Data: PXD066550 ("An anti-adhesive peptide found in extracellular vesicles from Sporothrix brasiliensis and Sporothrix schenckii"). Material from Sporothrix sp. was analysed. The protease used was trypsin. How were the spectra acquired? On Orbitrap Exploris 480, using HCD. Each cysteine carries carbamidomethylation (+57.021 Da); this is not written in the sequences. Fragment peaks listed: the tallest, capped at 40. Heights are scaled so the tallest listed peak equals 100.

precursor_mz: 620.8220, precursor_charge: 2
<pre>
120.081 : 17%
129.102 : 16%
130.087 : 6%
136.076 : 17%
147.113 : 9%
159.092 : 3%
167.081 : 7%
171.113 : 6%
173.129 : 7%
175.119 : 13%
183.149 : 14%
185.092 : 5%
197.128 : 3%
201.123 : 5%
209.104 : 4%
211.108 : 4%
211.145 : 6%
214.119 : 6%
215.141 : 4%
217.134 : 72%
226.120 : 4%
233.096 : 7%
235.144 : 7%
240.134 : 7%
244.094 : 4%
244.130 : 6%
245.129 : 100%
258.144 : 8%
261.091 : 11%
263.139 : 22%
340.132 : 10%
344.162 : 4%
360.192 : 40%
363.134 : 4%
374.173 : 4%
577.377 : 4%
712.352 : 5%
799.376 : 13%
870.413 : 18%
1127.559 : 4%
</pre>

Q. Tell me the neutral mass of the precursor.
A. That works out to 1239.629 Da: (m/z − 1.00728) × 2.

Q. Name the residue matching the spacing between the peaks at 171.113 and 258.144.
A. The gap equals 87.031 and corresponds to serine (S), which has a residue mass of 87.032.

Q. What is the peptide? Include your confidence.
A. LGSIASSMATFR
Est. probability: 99%

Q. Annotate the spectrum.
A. imm F (120.081), b2+ (171.113), y1+ (175.119), b3-H2O+ (240.134), b3+ (258.144), y7+ (799.376), y8+ (870.413), y11+ (1127.559)

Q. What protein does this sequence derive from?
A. TOM (Translocase of outer membrane) complex component (TOM70, A0ABP0C2A4, Sporothrix eucalyptigena), residues 463 to 474; the same sequence is also encoded elsewhere (other genes: 1).